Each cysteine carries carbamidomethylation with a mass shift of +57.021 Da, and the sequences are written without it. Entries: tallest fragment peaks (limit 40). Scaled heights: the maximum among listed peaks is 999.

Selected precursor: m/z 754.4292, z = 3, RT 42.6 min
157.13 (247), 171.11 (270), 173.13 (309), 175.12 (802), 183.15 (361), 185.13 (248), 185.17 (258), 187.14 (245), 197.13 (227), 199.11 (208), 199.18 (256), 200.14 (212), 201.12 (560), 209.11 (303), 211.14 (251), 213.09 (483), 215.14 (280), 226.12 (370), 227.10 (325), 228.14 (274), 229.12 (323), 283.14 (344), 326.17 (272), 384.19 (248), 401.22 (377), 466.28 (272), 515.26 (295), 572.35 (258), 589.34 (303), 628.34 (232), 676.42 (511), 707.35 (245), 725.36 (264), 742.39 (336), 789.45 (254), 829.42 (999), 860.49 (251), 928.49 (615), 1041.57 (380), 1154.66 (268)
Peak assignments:
175.12	y1 +R
401.22	y3 +PE
515.26	y4 +N
628.34	y5 +L
742.39	y6 +N
829.42	y7 +S
928.49	y8 +V
1041.57	y9 +L
1154.66	y10 +L
171.11	b2 +IG
384.19	y3-17
725.36	y6-17
Peptide candidates:
* IGIPGLAGAGNSVLLVSNLNPER [probable, 90%]
PTMs: none
Chemical formula: C99H169N29O31
Error: +5.2 ppm
Bond coverage: 10 of 22
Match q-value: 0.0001
Protein match: Polypyrimidine tract-binding protein 1 (PTBP1, A0A286XA15)
Location: 352-374
Order not fixed by the main ion series: I1-G2, I3-V13, P21-E22

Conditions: The study's record names Rattus norvegicus and Cavia porcellus. Sample conditions: run type: fraction series; material: cochlea (whole tissue); health: healthy; extract: SDS-PAGE in-gel trypsin digest; fraction: gel slice 4. The enzyme used for digestion was trypsin. Fragmentation was carried out by HCD, with Q Exactive as the instrument.